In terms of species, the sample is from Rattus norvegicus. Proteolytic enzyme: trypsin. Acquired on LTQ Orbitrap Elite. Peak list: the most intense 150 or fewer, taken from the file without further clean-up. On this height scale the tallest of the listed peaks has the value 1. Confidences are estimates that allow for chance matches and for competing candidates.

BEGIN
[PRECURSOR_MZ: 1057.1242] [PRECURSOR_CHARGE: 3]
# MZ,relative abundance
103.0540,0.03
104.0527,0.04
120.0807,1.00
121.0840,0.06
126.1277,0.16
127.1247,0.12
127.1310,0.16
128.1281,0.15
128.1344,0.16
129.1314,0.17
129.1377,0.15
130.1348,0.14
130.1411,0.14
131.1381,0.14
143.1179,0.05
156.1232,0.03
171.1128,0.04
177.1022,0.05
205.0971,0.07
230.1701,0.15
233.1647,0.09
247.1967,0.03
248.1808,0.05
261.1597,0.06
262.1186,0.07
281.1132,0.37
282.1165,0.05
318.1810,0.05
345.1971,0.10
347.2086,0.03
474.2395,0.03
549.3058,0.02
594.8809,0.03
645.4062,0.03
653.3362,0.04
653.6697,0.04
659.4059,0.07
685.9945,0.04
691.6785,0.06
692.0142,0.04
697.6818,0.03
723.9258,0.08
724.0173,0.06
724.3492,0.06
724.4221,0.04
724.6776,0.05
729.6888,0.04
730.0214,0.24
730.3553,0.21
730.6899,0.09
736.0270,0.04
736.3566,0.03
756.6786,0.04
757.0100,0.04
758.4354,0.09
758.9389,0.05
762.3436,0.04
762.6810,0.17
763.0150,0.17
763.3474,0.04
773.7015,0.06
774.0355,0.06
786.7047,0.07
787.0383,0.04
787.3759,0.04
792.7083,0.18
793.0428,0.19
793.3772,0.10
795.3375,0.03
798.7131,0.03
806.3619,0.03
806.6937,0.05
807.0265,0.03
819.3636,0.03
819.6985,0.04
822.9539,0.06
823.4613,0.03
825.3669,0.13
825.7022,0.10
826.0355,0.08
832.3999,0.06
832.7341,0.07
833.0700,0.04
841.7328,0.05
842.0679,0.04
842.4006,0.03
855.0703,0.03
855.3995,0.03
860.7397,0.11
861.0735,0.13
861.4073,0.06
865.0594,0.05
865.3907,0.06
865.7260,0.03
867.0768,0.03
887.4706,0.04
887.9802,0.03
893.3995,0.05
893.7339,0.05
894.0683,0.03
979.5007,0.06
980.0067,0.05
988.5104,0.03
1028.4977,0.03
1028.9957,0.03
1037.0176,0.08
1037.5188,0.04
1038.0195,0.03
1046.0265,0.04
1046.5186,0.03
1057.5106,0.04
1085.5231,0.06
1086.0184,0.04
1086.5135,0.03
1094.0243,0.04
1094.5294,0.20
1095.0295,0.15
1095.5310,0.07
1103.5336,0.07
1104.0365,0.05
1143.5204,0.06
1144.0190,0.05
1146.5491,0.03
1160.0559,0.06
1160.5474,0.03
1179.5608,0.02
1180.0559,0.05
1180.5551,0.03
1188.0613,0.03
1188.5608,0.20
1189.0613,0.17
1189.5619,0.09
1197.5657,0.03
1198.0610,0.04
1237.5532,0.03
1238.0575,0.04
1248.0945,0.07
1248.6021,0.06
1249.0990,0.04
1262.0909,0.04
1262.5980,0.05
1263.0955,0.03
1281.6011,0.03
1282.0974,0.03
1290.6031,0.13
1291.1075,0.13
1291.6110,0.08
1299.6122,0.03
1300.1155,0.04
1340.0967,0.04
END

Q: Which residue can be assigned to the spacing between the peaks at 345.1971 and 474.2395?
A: The gap comes to 129.0424. The residue that fits is glutamate (E), residue mass 129.0426.

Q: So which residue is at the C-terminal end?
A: Aspartate (D).

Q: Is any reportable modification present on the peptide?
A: Yes; a TMT 6/10/11-plex tag on the N-terminus, a TMT 6/10/11-plex tag on K3, a TMT 6/10/11-plex tag on K4, phosphorylation on S7 and phosphorylation on S10.

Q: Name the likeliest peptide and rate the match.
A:
* [TMT6plex]-DEK[TMT6plex]K[TMT6plex]EES[Phospho]EES[Phospho]DDDMGFGLFD [99%]

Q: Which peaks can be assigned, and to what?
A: y2 +FD = 281.1132, b1 +[TMT6plex]-D = 345.1971, b2 +E = 474.2395, b4++ +K[TMT6plex]K[TMT6plex] = 594.8809, b5++ +E = 659.4059, b6++ +E = 723.9258, b7-H3PO4++ = 758.4354, b8-H3PO4++ = 822.9539, b9-H3PO4++ = 887.4706, b11-H3PO4++ = 1028.4977, b13-H3PO4++ = 1143.5204, b15-H3PO4++ = 1237.5532, internal-GFG = 262.1186, internal-FGL = 318.1810, imm(M) = 104.0527, imm(F) = 120.0807, whole tag = 230.1701, reporter = 126.1277, reporter = 127.1247, reporter = 127.1310, reporter = 128.1281, reporter = 128.1344, reporter = 129.1314, reporter = 129.1377, reporter = 130.1348, reporter = 130.1411, reporter = 131.1381, imm(F) M+1 = 121.0840, y2 M+1 = 282.1165, b6++ M+1 = 724.4221, b7-H3PO4++ M+1 = 758.9389, b8-H3PO4++ M+1 = 823.4613, b9-H3PO4++ M+1 = 887.9802, b11-H3PO4++ M+1 = 1028.9957, b13-H3PO4++ M+1 = 1144.0190, b15-H3PO4++ M+1 = 1238.0575

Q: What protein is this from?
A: Large ribosomal subunit protein P2 (Rplp2, P02401), residues 96 to 115.